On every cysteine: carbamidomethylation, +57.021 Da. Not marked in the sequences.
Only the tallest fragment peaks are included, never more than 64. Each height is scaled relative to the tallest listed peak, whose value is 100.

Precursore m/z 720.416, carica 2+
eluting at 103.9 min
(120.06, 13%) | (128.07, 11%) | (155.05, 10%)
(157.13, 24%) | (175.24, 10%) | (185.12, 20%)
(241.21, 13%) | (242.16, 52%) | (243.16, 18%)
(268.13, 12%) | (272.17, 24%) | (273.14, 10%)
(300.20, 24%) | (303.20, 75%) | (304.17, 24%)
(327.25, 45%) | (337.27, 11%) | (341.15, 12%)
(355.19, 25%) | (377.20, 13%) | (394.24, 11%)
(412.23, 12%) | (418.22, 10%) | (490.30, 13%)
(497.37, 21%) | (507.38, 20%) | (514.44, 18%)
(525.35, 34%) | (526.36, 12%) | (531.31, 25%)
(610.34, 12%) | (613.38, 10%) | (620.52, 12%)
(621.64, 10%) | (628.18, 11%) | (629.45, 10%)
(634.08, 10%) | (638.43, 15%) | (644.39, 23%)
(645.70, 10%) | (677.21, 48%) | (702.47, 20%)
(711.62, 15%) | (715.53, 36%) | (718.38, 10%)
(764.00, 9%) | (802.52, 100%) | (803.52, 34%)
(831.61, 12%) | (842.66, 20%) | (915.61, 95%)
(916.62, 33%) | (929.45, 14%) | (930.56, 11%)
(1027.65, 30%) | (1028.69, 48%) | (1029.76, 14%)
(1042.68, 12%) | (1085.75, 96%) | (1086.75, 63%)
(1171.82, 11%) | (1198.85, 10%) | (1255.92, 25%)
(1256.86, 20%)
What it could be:
- SPGLGLLSALLDQR | 0.99
Formula: C63H110N18O20
Monoisotopic mass: 1438.8144 Da
Intensity explained: 71%
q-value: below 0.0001
Protein: Pre-rRNA processing protein (TGME49_225125, S8GF05)
Protein positions: 1277-1290
Species: Toxoplasma gondii
Stretches of unproven order: none
Peak assignments:
  802.52 y7
  1085.75 y10
  915.61 y8
  303.20 y2
  1086.75 y10 M+1
  242.16 b3
  1028.69 y9
  677.21 y13^2+
  327.25 a4
  715.53 y6
  803.52 y7 M+1
  525.35 b6
  916.62 y8 M+1
  1255.92 y12
  531.31 y4
  355.19 b4
  157.13 a2 or y1-H2O
  644.39 y5
  497.37 a6
  1256.86 y12 M+1
  185.12 b2
  507.38 b6-H2O
  638.43 b7
  711.62 parent-H2O^2+
  1029.76 y9 M+1
  412.23 b5
  526.36 b6 M+1
  620.52 b7-H2O
  337.27 b4-H2O
  394.24 b5-H2O
  175.24 y1
  418.22 y3
  1198.85 y11

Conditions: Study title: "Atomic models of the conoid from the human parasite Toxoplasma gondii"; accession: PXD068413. The analysed material came from Toxoplasma gondii. Protein digestion was performed with trypsin. Acquisition instrument: Orbitrap Eclipse. Low-resolution MS/MS; allow 0.5 m/z on fragment masses.